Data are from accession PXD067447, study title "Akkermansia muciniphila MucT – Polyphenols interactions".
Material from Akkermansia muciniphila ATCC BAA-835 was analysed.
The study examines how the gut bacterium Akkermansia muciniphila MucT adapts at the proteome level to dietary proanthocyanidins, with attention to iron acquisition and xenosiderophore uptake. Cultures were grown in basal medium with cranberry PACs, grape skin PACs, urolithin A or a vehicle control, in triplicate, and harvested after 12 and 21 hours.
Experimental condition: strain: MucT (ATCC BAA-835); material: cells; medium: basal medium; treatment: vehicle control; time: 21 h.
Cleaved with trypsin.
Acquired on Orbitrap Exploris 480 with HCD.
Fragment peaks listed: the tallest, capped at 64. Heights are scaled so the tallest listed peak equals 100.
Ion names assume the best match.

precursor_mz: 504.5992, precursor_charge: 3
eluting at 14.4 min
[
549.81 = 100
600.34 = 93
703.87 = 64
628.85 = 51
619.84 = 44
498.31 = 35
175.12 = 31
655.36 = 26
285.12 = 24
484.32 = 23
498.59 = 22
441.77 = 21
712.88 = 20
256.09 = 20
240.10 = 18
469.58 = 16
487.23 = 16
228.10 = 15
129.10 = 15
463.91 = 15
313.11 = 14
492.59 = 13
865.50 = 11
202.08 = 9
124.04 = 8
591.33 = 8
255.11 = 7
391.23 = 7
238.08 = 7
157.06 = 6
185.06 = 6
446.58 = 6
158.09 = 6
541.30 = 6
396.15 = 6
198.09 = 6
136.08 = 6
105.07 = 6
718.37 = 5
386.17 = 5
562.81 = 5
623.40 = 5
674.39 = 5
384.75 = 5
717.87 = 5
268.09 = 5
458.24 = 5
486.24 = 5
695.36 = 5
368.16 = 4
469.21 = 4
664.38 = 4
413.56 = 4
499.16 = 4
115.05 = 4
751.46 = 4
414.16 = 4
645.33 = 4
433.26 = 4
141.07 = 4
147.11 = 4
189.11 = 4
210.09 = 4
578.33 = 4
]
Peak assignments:
a2 157.06
y1-17 158.09
y1 175.12
b2 185.06
a3 228.10
b3-18 238.08
b3 256.09
a4 285.12
b4 313.11
y6^2+ 384.75
b5-18 396.15
b5 414.16
y7-17^2+ 433.26
y7^2+ 441.77
y4 484.32
y8^2+ 498.31
parent-18^3+ 498.59
b6-18 499.16
y9-17^2+ 541.30
y9^2+ 549.81
y10-18^2+ 591.33
y10^2+ 600.34
y11-18^2+ 619.84
y5-17 623.40
y11^2+ 628.85
y12-18^2+ 655.36
y13-18^2+ 703.87
y13^2+ 712.88
y6-17 751.46
y7-17 865.50
Best hit: SN[-17.0265]AGTCINQRPIVR
P(correct): 70%
Observed mass: 1510.776 Da